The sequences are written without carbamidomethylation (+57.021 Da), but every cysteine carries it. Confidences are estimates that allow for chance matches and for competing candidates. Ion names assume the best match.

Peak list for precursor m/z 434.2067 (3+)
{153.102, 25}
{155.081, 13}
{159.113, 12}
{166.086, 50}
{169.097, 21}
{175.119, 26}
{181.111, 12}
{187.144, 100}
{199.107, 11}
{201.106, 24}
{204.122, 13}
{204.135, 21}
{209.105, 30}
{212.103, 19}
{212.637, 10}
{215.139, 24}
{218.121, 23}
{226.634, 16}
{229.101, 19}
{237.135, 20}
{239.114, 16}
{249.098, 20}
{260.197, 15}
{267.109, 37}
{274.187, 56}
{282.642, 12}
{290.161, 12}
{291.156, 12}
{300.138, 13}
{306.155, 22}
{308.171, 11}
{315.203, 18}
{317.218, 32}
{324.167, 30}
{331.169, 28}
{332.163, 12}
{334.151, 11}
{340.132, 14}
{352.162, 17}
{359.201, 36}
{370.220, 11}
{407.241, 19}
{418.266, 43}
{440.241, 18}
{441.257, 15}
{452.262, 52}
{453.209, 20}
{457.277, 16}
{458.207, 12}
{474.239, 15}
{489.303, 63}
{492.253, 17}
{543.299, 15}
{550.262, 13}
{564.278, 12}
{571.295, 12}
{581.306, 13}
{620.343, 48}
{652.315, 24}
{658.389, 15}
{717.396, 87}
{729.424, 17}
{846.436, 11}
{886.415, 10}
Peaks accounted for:
y1	175.119
y4	440.241
y6	652.315
y8	886.415
b2-H2O	229.101
Putative peptide: VM[Oxidation]PAYAPDHAGR
Probability: 90%
Other contenders: none
PTMs: oxidation on M2 | Error: -3.6 ppm | Explained intensity: 7% | Backbone bonds with an ion: 4 of 11 | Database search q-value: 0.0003 | From protein: Tetratricopeptide repeat protein 38 (SPO2887, Q5LPG1) | Species: Ruegeria pomeroyi | Precursor neutral mass: 1299.598 Da
Probably co-isolated: KSVHEPMATGLK (3+, m/z 433.24): y2 260.197, b3 315.203, y3 317.218, y4 418.266, b4 452.262, y5 489.303, b5 581.306, y6 620.343, y7 717.396, y8 846.436

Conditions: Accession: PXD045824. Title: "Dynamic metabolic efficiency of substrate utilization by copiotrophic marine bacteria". The study covers Alteromonas macleodii and Ruegeria pomeroyi DSS-3. Recorded for this sample: strain: DSS-3; material: cells; medium: glucose + acetate. Peptides were produced with trypsin as the protease. The instrument used was Orbitrap Fusion.